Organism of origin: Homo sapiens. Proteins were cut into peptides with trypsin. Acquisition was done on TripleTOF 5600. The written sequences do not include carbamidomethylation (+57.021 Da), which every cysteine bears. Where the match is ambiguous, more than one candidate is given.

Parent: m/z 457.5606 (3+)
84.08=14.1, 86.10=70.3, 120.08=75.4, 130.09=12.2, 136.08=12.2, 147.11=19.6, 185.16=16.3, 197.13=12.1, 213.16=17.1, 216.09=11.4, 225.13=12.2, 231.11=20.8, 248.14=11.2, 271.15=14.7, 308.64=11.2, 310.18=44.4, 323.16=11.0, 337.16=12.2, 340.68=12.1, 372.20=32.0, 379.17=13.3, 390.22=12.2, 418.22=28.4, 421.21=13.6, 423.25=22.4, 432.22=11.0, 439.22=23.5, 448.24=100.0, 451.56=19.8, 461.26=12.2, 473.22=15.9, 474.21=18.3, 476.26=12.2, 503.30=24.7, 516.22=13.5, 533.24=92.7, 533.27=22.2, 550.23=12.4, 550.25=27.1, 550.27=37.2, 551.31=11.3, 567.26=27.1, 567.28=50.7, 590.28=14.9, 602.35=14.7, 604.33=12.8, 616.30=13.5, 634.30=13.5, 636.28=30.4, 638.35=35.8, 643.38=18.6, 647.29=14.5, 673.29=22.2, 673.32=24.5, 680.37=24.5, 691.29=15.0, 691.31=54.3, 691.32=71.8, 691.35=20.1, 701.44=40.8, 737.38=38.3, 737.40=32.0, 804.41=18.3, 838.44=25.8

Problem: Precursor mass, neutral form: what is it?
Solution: Using (m/z − 1.00728) × 3, the mass is 1369.660 Da.

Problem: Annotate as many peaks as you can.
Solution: 147.11 = y(1); 310.18 = y(2); 439.22 = y(3); 567.28 = y(4); 680.37 = y(5); 340.68 = y(5) 2+; 737.38 = y(6); 838.44 = y(7); 271.15 = b(2); 136.08 = b(2) 2+; 418.22 = b(3); 533.24 = b(4); 634.30 = b(5); 691.32 = b(6); 804.41 = b(7); 130.09 = y(1)-NH3; 421.21 = y(3)-H2O; 550.25 = y(4)-NH3; 516.22 = b(4)-NH3; 616.30 = b(5)-H2O; 308.64 = b(5)-H2O 2+; 337.16 = b(6)-H2O 2+; 451.56 = prec-H2O 3+; 84.08 = imm(K-NH3); 86.10 = imm(L/I); 120.08 = imm(F)

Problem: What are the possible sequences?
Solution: RNFDTGLQEYK
How sure: confident
Close rivals: none in contention